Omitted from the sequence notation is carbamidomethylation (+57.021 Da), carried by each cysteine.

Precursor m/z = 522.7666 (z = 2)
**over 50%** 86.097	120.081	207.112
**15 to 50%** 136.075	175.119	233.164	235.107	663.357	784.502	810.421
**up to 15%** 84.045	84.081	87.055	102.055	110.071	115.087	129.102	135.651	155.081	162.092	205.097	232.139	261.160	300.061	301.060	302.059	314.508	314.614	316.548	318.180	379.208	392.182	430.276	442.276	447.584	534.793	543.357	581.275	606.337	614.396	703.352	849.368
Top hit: SFFGNLFGR [confident]
Formula: C50H69N13O12
Mass error: -0.2 ppm
Share of listed intensity explained: 69%
Precursor neutral mass: 1043.519 Da
Order not shown by the fragments: S1-F2, N5-L6
Interpreted peaks:
* 86.10 = L/I immonium
* 87.06 = N immonium
* 120.08 = F immonium
* 175.12 = y1
* 205.10 = internal-FG
* 207.11 = a2
* 232.14 = y2
* 233.16 = internal-LF-CO
* 235.11 = b2
* 261.16 = internal-LF
* 318.18 = internal-LFG
* 379.21 = y3
* 606.34 = y5
* 663.36 = y6
* 810.42 = y7

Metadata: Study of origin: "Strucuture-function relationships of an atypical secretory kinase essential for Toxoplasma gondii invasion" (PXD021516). Species: Toxoplasma gondii GT1. Proteolysis: trypsin. Mass spectrometer used: Q Exactive Plus.